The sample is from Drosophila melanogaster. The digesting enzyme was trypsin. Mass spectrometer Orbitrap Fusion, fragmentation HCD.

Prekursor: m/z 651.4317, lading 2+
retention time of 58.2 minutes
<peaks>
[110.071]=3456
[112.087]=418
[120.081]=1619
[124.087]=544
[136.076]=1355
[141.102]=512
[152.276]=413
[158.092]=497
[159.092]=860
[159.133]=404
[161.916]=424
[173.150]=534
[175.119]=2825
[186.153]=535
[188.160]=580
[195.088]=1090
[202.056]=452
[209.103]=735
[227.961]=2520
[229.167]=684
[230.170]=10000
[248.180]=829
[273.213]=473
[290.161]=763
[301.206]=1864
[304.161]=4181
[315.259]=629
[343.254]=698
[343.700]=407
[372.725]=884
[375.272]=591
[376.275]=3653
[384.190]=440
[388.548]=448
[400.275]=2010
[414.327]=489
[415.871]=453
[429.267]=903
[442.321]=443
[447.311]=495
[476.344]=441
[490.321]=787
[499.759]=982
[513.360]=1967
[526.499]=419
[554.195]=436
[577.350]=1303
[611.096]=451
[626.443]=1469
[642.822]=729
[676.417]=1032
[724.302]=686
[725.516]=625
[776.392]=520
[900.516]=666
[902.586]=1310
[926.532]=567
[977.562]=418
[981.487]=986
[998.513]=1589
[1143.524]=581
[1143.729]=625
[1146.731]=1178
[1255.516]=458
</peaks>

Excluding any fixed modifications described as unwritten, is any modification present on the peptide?
Yes, specifically a TMT 6/10/11-plex tag on the N-terminus and a TMT 6/10/11-plex tag on K8.

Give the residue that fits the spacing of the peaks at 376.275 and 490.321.
It works out to 114.046, which fits asparagine (N) (residue mass 114.043).

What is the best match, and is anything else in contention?
[TMT6plex]-AVILVSNK[TMT6plex] 99%

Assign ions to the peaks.
230.17 intact tag | 376.28 y1 | 400.28 b2 | 513.36 b3 | 301.21 b1 | 626.44 b4 | 902.59 y6 | 577.35 y3 | 676.42 y4 | 490.32 y2 | 725.52 b5 | 273.21 a1